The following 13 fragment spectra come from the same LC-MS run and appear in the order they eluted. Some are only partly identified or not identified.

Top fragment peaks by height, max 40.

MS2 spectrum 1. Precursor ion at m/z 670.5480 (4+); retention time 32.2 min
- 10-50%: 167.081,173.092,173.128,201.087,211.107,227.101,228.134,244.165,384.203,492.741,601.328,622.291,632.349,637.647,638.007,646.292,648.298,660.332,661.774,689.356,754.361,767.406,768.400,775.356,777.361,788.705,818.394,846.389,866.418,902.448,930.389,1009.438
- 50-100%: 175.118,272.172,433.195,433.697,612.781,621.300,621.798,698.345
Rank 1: AEGY[+79.9663]EKTDDVSEKTSLADQEEVR
Conf.: 0.30
Close rivals: AEGYEKTDDVS[+79.9663]EKTSLADQEEVR (0.10); AEGYEKTDDVSEKTS[+79.9663]LADQEEVR (0.10); AEGYEKT[+79.9663]DDVSEKTSLADQEEVR (0.10)
Neutral mass: 2678.163 Da
Assigned peaks (first sequence):
  175.12 y1
  660.33 y5
  775.36 y6
  846.39 y7
  201.09 b2
  173.09 a2

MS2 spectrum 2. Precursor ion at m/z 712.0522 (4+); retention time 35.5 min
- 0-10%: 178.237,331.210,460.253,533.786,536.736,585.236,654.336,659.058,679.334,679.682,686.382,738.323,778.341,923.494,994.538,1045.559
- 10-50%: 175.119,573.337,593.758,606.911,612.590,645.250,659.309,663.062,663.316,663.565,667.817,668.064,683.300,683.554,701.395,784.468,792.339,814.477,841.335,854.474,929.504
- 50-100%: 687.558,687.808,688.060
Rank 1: RTGESARS[+79.9663]EDDAAS[+79.9663]GEHDIQIEGVR
Conf.: 0.30
Close rivals: RT[+79.9663]GESARSEDDAAS[+79.9663]GEHDIQIEGVR (0.30); RTGES[+79.9663]ARSEDDAAS[+79.9663]GEHDIQIEGVR (0.25)
Organism: Mus musculus; Neutral mass: 2844.180 Da
Assigned peaks (first sequence):
  175.12 y1
  331.21 y3
  460.25 y4
  573.34 y5
  701.40 y6
  814.48 y7
  929.50 y8
  533.79 y9 2+
  585.24 b10 2+
  593.76 b11-H3PO4 2+
  841.34 b16-H3PO4 2+
  687.56 precursor-H3PO4 4+
  687.81 precursor-H3PO4 4+ isotope
  688.06 precursor-H3PO4 4+ 2nd isotope

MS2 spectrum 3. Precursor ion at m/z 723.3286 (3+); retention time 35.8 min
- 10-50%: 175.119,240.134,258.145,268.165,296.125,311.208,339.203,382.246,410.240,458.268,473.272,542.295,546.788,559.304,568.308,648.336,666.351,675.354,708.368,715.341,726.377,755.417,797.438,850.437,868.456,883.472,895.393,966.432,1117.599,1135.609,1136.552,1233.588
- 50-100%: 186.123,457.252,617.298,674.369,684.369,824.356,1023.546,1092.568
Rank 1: KVS[+79.9663]MEQC[+57.0215]GGEVQGQIPGRQ
Conf.: 0.60
Neutral mass: 2166.964 Da
Assigned peaks:
  457.25 y4
  755.42 y7
  883.47 y8

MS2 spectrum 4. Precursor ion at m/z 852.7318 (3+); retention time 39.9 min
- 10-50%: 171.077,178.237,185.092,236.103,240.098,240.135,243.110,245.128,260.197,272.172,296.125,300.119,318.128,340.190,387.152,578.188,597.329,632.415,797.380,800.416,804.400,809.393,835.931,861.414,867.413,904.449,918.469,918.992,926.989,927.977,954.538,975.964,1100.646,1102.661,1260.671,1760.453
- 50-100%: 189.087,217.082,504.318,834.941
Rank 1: SETSSNPSS[+79.9663]PEIC[+57.0215]PNKEKPFIK
Conf.: 0.85
Error: +4.7 ppm; Cleavages seen: 9 of 21; Organism: Mus musculus; Neutral mass: 2555.174 Da
Assigned peaks:
  260.20 y2
  504.32 y4
  632.42 y5
  1100.65 y9
  1260.67 y10
  800.42 y13 2+
  975.96 y16 2+
  217.08 b2
  318.13 b3
  834.94 y14-H3PO4 2+
  926.99 y16-H3PO4 2+
  300.12 b3-H2O
  387.15 b4-H2O
  189.09 a2
  185.09 internal PS
  245.13 internal PF
  578.19 internal PSS[+79.9663]PE

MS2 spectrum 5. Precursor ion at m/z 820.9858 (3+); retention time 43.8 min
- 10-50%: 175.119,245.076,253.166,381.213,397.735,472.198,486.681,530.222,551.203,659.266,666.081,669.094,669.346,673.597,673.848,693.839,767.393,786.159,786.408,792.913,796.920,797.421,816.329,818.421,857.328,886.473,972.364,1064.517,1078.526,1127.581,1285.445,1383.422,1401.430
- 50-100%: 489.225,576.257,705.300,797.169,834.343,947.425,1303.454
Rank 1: EREDES[+79.9663]EDESDILEESPC[+57.0215]GR
Conf.: 0.98
Error: +3.4 ppm; Cleavages seen: 9 of 19; Organism: Mus musculus; Neutral mass: 2459.936 Da
Assigned peaks:
  175.12 y1
  489.23 y4
  576.26 y5
  705.30 y6
  834.34 y7
  947.43 y8
  530.22 b4
  659.27 b5
  1401.43 b11
  472.20 y4-NH3
  816.33 y7-H2O
  857.33 b7-H3PO4
  972.36 b8-H3PO4
  486.68 b8-H3PO4 2+
  551.20 b9-H3PO4 2+
  1303.45 b11-H3PO4
  1383.42 b11-H2O
  245.08 internal ED

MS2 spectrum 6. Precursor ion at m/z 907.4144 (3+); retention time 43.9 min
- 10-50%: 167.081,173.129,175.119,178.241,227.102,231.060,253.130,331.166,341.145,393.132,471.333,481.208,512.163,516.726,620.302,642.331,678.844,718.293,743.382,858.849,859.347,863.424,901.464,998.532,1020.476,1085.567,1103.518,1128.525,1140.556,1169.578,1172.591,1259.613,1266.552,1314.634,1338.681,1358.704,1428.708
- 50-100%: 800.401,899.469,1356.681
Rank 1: S[+79.9663]RS[+79.9663]PLDKDAYAPSSSVVGTSVGSHR
Conf.: 0.90
Error: +7.7 ppm; Cleavages seen: 10 of 24; Organism: Mus musculus; Neutral mass: 2719.221 Da
Assigned peaks:
  175.12 y1
  642.33 y6
  743.38 y7
  800.40 y8
  899.47 y9
  998.53 y10
  1085.57 y11
  1172.59 y12
  1259.61 y13
  1356.68 y14
  678.84 y14 2+
  1338.68 y14-H2O
  393.13 b3-H3PO4
  718.29 b6-H3PO4
  481.21 b8-H3PO4 2+
  516.73 b9-H3PO4 2+
  1266.55 b11-H3PO4

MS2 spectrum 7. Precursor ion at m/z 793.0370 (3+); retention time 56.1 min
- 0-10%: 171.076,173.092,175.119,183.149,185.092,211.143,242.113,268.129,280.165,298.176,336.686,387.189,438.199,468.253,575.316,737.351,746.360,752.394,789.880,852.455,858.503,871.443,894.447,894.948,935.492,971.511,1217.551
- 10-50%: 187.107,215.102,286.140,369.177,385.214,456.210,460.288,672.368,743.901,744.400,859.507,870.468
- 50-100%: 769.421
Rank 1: DVATSPIS[+79.9663]PTENNTTPPDALTR
Conf.: 0.60
Close rivals: DVATS[+79.9663]PISPTENNTTPPDALTR (0.20); DVATSPISPT[+79.9663]ENNTTPPDALTR (0.10)
Organism: Mus musculus; Neutral mass: 2376.089 Da
Assigned peaks (first sequence):
  175.12 y1
  460.29 y4
  575.32 y5
  672.37 y6
  336.69 y6 2+
  769.42 y7
  385.21 y7 2+
  870.47 y8
  971.51 y9
  215.10 b2
  286.14 b3
  387.19 b4
  752.39 y7-NH3
  852.46 y8-H2O
  268.13 b3-H2O
  369.18 b4-H2O
  456.21 b5-H2O
  187.11 a2
  173.09 internal AT
  183.15 internal PI-CO
  185.09 internal SP
  211.14 internal PI
  280.17 internal SPI-H2O
  298.18 internal SPI

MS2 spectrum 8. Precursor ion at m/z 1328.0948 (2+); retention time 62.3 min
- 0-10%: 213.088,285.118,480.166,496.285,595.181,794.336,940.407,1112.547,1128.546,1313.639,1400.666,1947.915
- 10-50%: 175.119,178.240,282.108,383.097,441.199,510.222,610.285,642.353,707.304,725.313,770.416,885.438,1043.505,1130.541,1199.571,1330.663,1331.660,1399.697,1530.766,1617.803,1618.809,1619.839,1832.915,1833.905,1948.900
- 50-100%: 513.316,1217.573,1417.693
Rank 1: TNS[+79.9663]PDLDSQSLSLSSGTDQEPLQR
Conf.: 0.90
Close rivals: T[+79.9663]NSPDLDSQSLSLSSGTDQEPLQR (0.05)
Error: +1.6 ppm; Cleavages seen: 16 of 23; Organism: Mus musculus; Neutral mass: 2654.175 Da
Assigned peaks (first sequence):
  175.12 y1
  513.32 y4
  642.35 y5
  770.42 y6
  885.44 y7
  1043.51 y9
  1130.54 y10
  1217.57 y11
  1330.66 y12
  1417.69 y13
  1530.77 y14
  1617.80 y15
  1832.92 y17
  1947.92 y18
  383.10 b3
  595.18 b5
  496.29 y4-NH3
  1112.55 y10-H2O
  1199.57 y11-H2O
  1313.64 y12-NH3
  1399.70 y13-H2O
  1400.67 y13-NH3
  1128.55 y21-NH3 2+
  285.12 b3-H3PO4
  610.29 b6-H3PO4
  725.31 b7-H3PO4
  940.41 b9-H3PO4
  213.09 internal PD
  441.20 internal PDLD
  1331.66 y12 isotope
  1618.81 y15 isotope
  1833.91 y17 isotope

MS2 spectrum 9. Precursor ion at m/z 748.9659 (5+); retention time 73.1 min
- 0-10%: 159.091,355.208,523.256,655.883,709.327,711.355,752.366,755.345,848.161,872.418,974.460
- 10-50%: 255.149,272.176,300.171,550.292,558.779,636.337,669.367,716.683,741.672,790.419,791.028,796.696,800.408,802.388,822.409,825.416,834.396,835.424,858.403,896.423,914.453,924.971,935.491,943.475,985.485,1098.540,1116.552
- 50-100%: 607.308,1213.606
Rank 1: AAIPPPVYEEPDRPRS[+79.9663]PTGPSNSFLANMGGTVAHK
Conf.: 0.35
Close rivals: AAIPPPVY[+79.9663]EEPDRPRSPTGPSNSFLANMGGTVAHK (0.10); AAIPPPVYEEPDRPRSPTGPSNS[+79.9663]FLANMGGTVAHK (0.05); AAIPPPVYEEPDRPRSPTGPS[+79.9663]NSFLANMGGTVAHK (0.05)
Neutral mass: 3739.793 Da
Assigned peaks (first sequence):
  355.21 y3
  669.37 y7
  800.41 y8
  914.45 y9
  985.49 y10
  943.48 y19 2+

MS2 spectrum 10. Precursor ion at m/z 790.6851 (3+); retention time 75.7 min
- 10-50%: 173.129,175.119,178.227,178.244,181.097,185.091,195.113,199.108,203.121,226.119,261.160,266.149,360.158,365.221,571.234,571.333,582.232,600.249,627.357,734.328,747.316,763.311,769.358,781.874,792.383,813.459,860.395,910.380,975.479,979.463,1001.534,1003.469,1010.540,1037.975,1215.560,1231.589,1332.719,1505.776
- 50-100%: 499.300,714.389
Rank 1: YS[+79.9663]SC[+57.0215]STIFLDDSTVSQPNLR
Conf.: 0.30
Close rivals: YSSC[+57.0215]S[+79.9663]TIFLDDSTVSQPNLR (0.25); YSS[+79.9663]C[+57.0215]STIFLDDSTVSQPNLR (0.20); YSSC[+57.0215]ST[+79.9663]IFLDDSTVSQPNLR (0.15)
Organism: Mus musculus; Neutral mass: 2369.033 Da
Assigned peaks (first sequence):
  175.12 y1
  499.30 y4
  627.36 y5
  714.39 y6
  813.46 y7
  1001.53 y9
  1231.59 y11

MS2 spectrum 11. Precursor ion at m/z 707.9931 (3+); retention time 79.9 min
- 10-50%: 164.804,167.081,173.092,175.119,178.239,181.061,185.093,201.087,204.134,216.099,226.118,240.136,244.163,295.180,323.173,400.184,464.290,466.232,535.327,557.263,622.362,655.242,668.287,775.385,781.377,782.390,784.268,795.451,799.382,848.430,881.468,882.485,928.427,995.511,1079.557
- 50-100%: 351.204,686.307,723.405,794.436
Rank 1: ATLS[+79.9663]DSEIETNSATSAIFGK
Conf.: 0.65
Close rivals: ATLSDS[+79.9663]EIETNSATSAIFGK (0.30)
Organism: Mus musculus; Neutral mass: 2120.957 Da
Assigned peaks (first sequence):
  204.13 y2
  351.20 y3
  464.29 y4
  535.33 y5
  622.36 y6
  723.41 y7
  794.44 y8
  881.47 y9
  995.51 y10
  173.09 b2
  655.24 b6
  784.27 b7
  1079.56 y11-NH3
  557.26 b6-H3PO4
  686.31 b7-H3PO4
  799.38 b8-H3PO4
  928.43 b9-H3PO4
  216.10 internal TN

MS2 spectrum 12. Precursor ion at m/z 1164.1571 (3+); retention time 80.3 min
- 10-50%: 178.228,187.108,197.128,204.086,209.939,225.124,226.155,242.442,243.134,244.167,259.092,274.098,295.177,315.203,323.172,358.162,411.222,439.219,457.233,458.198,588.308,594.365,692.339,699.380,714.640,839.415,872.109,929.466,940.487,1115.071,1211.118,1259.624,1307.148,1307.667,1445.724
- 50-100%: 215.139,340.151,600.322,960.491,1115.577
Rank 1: GREDPGQVSSFFNSEEAES[+79.9663]GEDEDIVGPMPAK
Conf.: 0.15
Close rivals: GREDPGQVSS[+79.9663]FFNSEEAESGEDEDIVGPMPAK (0.15); GREDPGQVS[+79.9663]SFFNSEEAESGEDEDIVGPMPAK (0.15); GREDPGQVSSFFNS[+79.9663]EEAESGEDEDIVGPMPAK (0.10)
Neutral mass: 3489.449 Da
Assigned peaks (first sequence):
  315.20 y3
  600.32 y6
  699.38 y7
  458.20 b4
  839.42 b8

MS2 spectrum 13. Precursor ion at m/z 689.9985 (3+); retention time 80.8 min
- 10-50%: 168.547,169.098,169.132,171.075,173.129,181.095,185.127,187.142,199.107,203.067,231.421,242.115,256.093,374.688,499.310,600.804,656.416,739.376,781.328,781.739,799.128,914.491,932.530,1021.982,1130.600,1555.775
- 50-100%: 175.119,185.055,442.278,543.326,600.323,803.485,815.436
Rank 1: DSAPTTPTS[+79.9663]PTEFLTPGLR
Conf.: 0.80
Neutral mass: 2066.974 Da
Assigned peaks:
  175.12 y1
  442.28 y4
  543.33 y5
  656.42 y6
  803.49 y7
  932.53 y8
  1130.60 y10
  203.07 b2
  914.49 y8-H2O
  600.32 y11-H3PO4 2+
  185.06 b2-H2O
  256.09 b3-H2O
  169.10 internal AP
  199.11 internal PT

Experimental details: This one is from Mus musculus. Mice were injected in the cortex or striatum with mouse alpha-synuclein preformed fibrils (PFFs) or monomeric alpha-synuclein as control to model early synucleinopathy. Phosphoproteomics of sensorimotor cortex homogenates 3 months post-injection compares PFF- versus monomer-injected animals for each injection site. The digest was prepared with trypsin. Instrument: Orbitrap Fusion Lumos (fragmentation by HCD).